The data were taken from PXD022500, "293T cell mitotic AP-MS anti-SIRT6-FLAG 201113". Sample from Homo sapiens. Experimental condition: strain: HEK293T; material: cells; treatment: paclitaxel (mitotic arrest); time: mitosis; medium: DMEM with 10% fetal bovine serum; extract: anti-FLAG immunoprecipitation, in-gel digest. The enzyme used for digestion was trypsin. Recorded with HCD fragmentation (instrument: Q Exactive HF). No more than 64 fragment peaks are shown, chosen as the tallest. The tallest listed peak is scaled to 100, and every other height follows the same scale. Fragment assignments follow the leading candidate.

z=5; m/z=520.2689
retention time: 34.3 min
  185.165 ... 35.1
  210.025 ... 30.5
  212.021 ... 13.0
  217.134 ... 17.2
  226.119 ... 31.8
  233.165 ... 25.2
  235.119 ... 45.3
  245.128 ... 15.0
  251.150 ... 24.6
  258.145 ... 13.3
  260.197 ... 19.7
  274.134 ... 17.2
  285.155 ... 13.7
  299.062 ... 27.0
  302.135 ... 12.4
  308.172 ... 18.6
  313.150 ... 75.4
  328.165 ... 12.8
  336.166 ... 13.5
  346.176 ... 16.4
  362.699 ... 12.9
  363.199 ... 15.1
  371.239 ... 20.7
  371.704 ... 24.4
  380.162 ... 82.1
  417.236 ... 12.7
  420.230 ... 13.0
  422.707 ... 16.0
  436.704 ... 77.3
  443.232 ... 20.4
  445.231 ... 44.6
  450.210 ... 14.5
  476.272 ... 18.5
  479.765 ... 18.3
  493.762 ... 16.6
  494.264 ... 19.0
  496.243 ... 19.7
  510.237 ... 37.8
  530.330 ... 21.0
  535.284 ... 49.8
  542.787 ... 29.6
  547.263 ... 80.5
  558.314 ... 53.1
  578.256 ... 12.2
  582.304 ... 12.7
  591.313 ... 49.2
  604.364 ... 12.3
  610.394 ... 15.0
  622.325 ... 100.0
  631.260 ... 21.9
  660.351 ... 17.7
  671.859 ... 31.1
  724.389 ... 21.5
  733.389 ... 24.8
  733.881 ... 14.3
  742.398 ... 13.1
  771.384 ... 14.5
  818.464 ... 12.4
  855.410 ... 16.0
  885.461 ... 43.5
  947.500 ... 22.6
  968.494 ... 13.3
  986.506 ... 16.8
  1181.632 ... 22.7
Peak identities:
* 235.119 = b2
* 260.197 = y2
* 285.155 = internal IGN
* 380.162 = b6++
* 436.704 = b7++
* 476.272 = y4
* 510.237 = b8++
* 542.787 = y9++
* 578.256 = internal PHEVD
* 582.304 = y10-H2O++
* 591.313 = y10++
* 604.364 = y5
* 631.260 = b5
* 724.389 = y13-H2O++
* 733.389 = y13++
* 818.464 = y7
* 947.500 = y8
Peptide: HPDSH[+57.0215]QLFIGNLPHEVDKSELK
Estimated confidence: toss-up, 45%
Alternative assignments: HPD[+57.0215]SHQLFIGNLPHEVDKSELK (long shot, 15%)